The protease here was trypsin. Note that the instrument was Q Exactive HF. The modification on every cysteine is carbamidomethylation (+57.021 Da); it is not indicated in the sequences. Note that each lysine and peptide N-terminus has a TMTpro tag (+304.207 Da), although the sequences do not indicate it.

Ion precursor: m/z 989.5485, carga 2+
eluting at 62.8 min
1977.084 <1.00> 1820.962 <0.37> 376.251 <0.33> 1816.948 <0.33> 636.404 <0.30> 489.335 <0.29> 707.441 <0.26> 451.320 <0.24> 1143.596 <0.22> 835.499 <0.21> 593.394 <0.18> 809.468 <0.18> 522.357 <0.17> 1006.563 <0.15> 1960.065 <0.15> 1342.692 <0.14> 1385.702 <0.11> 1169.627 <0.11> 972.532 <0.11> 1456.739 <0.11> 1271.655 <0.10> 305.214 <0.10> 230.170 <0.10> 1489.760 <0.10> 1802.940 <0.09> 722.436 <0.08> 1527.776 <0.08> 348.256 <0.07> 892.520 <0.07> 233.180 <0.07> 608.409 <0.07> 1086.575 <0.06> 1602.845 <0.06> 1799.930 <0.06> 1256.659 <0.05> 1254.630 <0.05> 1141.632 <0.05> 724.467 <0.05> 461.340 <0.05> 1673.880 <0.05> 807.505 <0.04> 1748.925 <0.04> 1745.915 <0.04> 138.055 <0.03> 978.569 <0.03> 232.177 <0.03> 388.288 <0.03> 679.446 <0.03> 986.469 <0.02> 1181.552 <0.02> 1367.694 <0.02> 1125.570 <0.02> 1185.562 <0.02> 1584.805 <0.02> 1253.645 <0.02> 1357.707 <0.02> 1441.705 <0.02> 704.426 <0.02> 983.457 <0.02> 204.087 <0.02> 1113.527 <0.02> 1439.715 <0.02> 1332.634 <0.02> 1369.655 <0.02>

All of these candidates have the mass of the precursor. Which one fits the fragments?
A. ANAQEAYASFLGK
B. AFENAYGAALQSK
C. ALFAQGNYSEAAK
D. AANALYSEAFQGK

Best fit: C
Compare the matched b and y ions: 4 for A, 5 for B, 24 for C and 6 for D.

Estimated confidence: almost certain, 99%
What each peak is:
305.21 intact tag
348.26 a1
376.25 b1
451.32 y1
461.34 a2
489.34 b2
522.36 y2
593.39 y3
608.41 a3
636.40 b3
679.45 a4
704.43 y4-H2O
707.44 b4
722.44 y4
807.51 a5
809.47 y5
835.50 b5
892.52 b6
972.53 y6
978.57 a7
1006.56 b7
1086.58 y7
1141.63 a8
1143.60 y8
1169.63 b8
1253.65 y9-H2O
1254.63 y9-NH3
1256.66 b9
1271.66 y9
1342.69 y10
1357.71 a10
1367.69 b10-H2O
1385.70 b10
1439.72 b11-NH3
1456.74 b11
1489.76 y11
1527.78 b12
1602.85 y12